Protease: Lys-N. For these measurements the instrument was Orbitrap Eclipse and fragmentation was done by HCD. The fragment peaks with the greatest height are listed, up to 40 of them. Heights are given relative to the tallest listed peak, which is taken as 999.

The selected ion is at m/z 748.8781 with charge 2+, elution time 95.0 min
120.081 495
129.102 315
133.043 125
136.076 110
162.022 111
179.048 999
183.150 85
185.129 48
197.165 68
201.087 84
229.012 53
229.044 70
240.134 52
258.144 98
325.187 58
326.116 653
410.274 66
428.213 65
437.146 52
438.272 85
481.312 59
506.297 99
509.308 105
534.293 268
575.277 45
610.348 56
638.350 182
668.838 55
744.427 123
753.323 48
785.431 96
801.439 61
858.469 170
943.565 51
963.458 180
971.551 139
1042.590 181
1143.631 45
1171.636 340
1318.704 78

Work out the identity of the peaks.
y1 (179.048) | y2 (326.116) | Imm-F (120.081) | b11 (1171.636) | b4 (534.293) | b10 (1042.590) | y9 (963.458) | b8 (858.469) | b9 (971.551) | Imm-C(cam) (133.043) | b6 (744.427) | Imm-Y (136.076) | int. PIGGLA (509.308) | a4 (506.297) | b2 (258.144) | int. PIGGL (438.272) | int. AE (201.087) | b12 (1318.704) | int. PIGG (325.187) | b2-H2O (240.134) | y3-H2O (437.146) | a9 (943.565) | y7 (753.323) | int. LA (185.129)

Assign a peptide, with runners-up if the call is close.
KEYLPIGGLAEFC(cam) (very strong)

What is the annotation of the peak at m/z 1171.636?
m/z 1171.636 = b11; the first 11 residues (KEYLPIGGLAE), charge 1+.